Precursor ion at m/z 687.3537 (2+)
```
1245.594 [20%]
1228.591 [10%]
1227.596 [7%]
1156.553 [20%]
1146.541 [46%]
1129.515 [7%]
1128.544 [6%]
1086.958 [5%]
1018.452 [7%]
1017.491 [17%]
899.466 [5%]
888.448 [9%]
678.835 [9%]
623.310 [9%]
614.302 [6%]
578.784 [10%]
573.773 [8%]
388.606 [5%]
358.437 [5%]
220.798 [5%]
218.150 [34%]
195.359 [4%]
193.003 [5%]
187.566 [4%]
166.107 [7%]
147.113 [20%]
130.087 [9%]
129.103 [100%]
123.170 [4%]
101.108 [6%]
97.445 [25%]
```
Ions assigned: 101.108 a1, 129.103 y1-H2O, 130.087 y1-NH3, 147.113 y1, 218.150 y2, 573.773 y9 2+, 578.784 b9 2+, 614.302 b10 2+, 623.310 y10 2+, 678.835 p-NH3 2+, 888.448 y7, 899.466 b7, 1017.491 y8, 1129.515 y9-NH3, 1146.541 y9, 1156.553 b9, 1227.596 b10, 1228.591 y10-NH3, 1245.594 y10
Sequences that fit: {"KVEEQREQEAK": "high"}
Elemental formula: C56H96N18O22
Monoisotopic mass: 1372.6947 Da
Error: -1.3 ppm
Backbone bonds with an ion: 7 of 10
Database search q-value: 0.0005
From protein: Actin-binding protein WASF1 (Wasf1, Q8R5H6)
Position in protein: 513-523
Residues whose order the peaks leave open: Q5-E7, Q8-E9

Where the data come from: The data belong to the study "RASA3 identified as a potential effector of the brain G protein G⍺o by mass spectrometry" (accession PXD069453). The material is from Mus musculus. Recorded for this sample: material: whole brain lysate immunoprecipitate; treatment: control IgG IP; extract: gel plug in-gel tryptic digest. The digestion used trypsin. The instrument was Q Exactive Plus, and the fragmentation method was HCD.